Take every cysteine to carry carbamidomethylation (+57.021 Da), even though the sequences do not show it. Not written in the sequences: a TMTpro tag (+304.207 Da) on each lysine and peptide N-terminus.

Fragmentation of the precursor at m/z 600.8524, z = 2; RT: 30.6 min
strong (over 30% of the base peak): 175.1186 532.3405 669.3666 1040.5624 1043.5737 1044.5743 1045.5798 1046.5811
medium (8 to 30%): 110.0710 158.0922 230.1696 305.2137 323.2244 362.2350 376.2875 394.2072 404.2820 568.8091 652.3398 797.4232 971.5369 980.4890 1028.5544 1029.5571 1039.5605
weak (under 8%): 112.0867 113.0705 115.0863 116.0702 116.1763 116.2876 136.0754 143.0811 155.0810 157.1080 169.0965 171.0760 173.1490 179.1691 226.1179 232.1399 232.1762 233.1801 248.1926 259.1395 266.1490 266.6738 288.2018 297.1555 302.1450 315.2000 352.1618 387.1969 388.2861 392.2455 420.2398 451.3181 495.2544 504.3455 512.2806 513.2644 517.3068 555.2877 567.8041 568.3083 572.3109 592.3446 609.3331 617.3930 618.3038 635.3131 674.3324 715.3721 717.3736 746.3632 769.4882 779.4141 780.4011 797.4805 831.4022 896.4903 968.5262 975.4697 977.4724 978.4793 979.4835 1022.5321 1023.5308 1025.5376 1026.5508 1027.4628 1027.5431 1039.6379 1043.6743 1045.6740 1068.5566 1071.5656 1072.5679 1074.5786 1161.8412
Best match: VQPPAQTR [98%]
Mods: only the fixed ones; Monoisotopic mass: 1199.6947 Da; Precursor mass error: -3.7 ppm; Source protein: Latent-transforming growth factor beta-binding protein 2 (LTBP2, Q14767); Protein positions: 115-122; Species: Homo sapiens; Precursor neutral mass: 1199.690 Da; Order not fixed by the main ion series: P4-A5, Q6-T7
Labelled peaks:
imm(R-NH3)	112.0867
y1-H2O	157.1080
y1-NH3	158.0922
y1	175.1186
y2-NH3	259.1395
internal PPA	266.1490
internal PAQ	297.1555
intact tag	305.2137
a1	376.2875
y3-NH3	387.1969
internal QPPA	394.2072
b1	404.2820
internal PPAQT	495.2544
a2	504.3455
b2	532.3405
y5-NH3	555.2877
y5	572.3109
parent-NH3^2	592.3446
y6-NH3	652.3398
y6	669.3666
a5	769.4882
y7-H2O	779.4141
y7-NH3	780.4011
y7	797.4232
b5	797.4805

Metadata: The biological material was derived from Homo sapiens. The protein sample was treated with trypsin for digestion. How were the spectra acquired? On Orbitrap Exploris 480, using HCD.